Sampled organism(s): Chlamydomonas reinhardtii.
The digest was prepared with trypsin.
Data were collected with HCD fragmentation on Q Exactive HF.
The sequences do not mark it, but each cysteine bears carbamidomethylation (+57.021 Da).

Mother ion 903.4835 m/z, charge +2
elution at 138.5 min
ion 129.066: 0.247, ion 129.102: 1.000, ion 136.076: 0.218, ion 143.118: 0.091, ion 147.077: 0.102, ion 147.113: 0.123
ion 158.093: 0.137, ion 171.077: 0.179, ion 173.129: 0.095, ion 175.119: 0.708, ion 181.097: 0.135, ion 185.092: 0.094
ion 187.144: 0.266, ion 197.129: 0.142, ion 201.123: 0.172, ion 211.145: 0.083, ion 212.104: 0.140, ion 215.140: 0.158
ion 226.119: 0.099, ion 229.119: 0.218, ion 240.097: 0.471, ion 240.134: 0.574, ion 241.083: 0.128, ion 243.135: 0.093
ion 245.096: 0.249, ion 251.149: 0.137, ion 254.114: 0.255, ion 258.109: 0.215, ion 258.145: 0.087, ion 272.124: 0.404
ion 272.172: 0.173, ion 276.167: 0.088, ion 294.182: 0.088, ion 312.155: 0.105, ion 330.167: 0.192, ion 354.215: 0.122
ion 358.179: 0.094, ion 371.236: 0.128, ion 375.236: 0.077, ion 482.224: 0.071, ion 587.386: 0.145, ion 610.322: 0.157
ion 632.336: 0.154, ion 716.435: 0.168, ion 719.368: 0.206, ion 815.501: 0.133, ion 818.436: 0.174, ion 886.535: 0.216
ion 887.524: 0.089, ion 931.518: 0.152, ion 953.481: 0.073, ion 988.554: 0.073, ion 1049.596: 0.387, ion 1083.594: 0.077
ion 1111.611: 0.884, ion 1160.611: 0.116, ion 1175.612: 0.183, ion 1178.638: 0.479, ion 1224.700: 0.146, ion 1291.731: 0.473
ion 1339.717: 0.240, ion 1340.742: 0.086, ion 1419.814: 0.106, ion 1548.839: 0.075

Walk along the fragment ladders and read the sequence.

The precursor at m/z 903.4835, charge 2+, has a neutral mass of 1804.952 Da.

y series, C-terminal residue first, counted from water plus a proton (19.018):
y1 175.119: +156.101 = R
y2 276.167: +101.048 = T
y3 375.236: +99.069 = V
y5 587.386: +212.150 = a gap that could be L/I + V
y6 716.435: +129.049 = E
y7 815.501: +99.066 = V
y8 886.535: +71.034 = A
y9 1049.596: +163.061 = Y
y10 1178.638: +129.042 = E
y11 1291.731: +113.093 = L/I
y12 1419.814: +128.083 = K
y13 1548.839: +129.025 = E
MH+ exceeds the last y ion by 257.12, corresponding to a gap that could be A + W, or E + K, or E + Q

Partial sequence: [257.12 Da]EKLEYAVE[212.150 Da]VTR. L = Leu or Ile.

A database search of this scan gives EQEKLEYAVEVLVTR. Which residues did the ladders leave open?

- EQ: calculated 257.101, observed 257.12
- VL: calculated 212.152, observed 212.150
Calculated mass 1804.957 Da; observed 1804.952 Da.

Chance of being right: 99%
Ions assigned: 175.12 = y1, 276.17 = y2, 375.24 = y3, 587.39 = y5, 716.44 = y6, 815.50 = y7, 886.54 = y8, 1049.60 = y9, 1178.64 = y10, 1291.73 = y11, 1419.81 = y12, 1548.84 = y13, 258.11 = b2, 158.09 = y1-NH3, 1160.61 = y10-H2O, 240.10 = b2-H2O, 241.08 = b2-NH3, 610.32 = b5-H2O, 136.08 = imm Y